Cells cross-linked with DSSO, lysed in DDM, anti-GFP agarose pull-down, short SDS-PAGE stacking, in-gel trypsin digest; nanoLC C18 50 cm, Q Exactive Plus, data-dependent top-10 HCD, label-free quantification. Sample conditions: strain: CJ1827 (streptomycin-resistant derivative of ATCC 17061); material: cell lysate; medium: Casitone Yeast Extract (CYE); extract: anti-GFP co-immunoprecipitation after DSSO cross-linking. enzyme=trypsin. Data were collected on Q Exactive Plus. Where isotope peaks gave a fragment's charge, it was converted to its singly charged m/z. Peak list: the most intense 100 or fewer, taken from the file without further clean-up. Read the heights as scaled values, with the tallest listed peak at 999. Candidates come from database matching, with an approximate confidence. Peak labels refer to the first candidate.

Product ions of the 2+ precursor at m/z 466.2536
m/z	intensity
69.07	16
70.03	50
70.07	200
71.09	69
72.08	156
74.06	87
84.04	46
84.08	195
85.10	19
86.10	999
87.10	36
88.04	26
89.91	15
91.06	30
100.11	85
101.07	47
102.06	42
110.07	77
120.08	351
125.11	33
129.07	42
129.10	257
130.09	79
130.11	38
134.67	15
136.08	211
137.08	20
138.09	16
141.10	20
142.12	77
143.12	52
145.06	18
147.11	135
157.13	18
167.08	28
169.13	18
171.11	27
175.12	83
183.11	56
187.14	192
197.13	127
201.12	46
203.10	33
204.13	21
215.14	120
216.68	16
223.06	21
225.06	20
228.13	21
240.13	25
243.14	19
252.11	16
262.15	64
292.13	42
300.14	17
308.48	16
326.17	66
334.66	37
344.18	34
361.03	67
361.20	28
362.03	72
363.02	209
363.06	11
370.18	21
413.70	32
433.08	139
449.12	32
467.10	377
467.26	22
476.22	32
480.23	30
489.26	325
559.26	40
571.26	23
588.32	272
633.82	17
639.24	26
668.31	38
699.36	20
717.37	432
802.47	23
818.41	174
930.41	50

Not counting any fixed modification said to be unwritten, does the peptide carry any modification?
No reportable modification.

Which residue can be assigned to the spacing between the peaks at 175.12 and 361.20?
They sit 186.08 apart, and that matches tryptophan (W) (residue mass 186.08).

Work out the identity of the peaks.
y1 (175.12); y2 (361.20); y4 (489.26); y5 (588.32); y6 (717.37); y7 (818.41); b2 (215.14); y6-H2O (699.36); b2-H2O (197.13); b3-H2O (326.17); a2 (187.14); int VGA (228.13); imm(V) (72.08); imm(T) (74.06); imm(E-H2O) (84.04); imm(L/I) (86.10); imm(E) (102.06); imm(L/I) iso1 (87.10)

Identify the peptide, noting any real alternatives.
LTEVGAWR
Probability correct: 99%

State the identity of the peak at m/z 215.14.
m/z 215.14 is due to b2, that is, the first 2 residues (LT), charge 1+.

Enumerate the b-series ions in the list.
b2.

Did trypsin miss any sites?
None present.

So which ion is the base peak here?
What appears at m/z 86.10 is imm(L/I), namely the immonium ion of leucine or isoleucine.